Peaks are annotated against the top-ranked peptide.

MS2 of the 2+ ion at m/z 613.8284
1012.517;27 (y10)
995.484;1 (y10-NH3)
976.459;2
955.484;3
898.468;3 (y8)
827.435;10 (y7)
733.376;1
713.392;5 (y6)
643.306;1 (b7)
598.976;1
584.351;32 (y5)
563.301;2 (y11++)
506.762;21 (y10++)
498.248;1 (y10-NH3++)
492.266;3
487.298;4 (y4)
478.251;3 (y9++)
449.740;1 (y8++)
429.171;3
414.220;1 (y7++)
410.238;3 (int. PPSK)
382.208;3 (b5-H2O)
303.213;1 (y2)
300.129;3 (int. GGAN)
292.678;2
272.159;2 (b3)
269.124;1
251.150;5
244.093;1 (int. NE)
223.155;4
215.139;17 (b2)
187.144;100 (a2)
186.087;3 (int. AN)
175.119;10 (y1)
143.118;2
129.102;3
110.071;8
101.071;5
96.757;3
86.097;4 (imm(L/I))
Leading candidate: TIGGANEPPSKR
Estimated confidence: 99%
Formula: C51H87N17O18; Protein match: K Homology domain-containing protein (TRIADDRAFT_53440, B3RP85); Residues whose order the peaks leave open: P9-S10

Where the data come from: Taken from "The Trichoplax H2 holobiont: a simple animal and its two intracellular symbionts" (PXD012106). Taxonomy: Trichoplax sp. H2. The sample: material: whole animals. Digested with trypsin. MS2 spectra: HCD, acquired on Q Exactive.